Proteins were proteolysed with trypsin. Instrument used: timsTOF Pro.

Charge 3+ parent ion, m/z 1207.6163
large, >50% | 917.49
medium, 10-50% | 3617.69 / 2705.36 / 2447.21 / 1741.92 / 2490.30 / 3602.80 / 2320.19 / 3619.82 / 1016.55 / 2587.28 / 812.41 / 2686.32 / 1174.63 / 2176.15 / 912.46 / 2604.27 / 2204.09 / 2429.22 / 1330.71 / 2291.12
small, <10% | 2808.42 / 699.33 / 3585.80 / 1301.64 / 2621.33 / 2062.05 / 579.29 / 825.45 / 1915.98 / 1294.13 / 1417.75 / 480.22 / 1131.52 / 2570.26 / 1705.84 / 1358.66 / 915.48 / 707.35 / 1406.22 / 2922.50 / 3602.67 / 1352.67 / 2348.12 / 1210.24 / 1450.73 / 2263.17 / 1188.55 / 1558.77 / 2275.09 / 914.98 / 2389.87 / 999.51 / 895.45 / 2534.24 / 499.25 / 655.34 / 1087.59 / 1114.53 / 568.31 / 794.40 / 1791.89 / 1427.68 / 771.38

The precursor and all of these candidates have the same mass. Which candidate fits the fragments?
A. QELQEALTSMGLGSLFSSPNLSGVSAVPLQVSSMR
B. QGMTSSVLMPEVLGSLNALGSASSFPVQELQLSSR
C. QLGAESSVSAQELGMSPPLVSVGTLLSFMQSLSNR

Choice A, QELQEALTSMGLGSLFSSPNLSGVSAVPLQVSSMR. Count of matched b and y ions: 32 for A, 0 for B and 1 for C.

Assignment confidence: very strong
Explained peaks: 480.22 (y4+); 499.25 (b4+); 568.31 (int(PNLSGV)); 579.29 (y5+); 699.33 (b6+); 707.35 (y6+); 794.40 (b7-H2O+); 812.41 (b7+); 895.45 (b8-H2O+); 914.98 (y18++); 915.48 (y18++ isotope); 917.49 (y8+); 1016.55 (y9+); 1087.59 (y10+); 1131.52 (b10+); 1174.63 (y11+); 1188.55 (b11+); 1301.64 (b12+); 1330.71 (y13+); 1358.66 (b13+); 1417.75 (y14+); 1427.68 (b14-H2O+); 1558.77 (b15+); 1705.84 (b16+); 1741.92 (y17+); 1915.98 (y19+); 2176.15 (y21+); 2204.09 (b21+); 2263.17 (y22+); 2291.12 (b22+); 2320.19 (y23+); 2348.12 (b23+); 2429.22 (b24-H2O+); 2447.21 (b24+); 2490.30 (y25+); 2534.24 (b25+); 2587.28 (b26-H2O+); 2621.33 (y26+); 2686.32 (b27-H2O+); 2922.50 (y29+)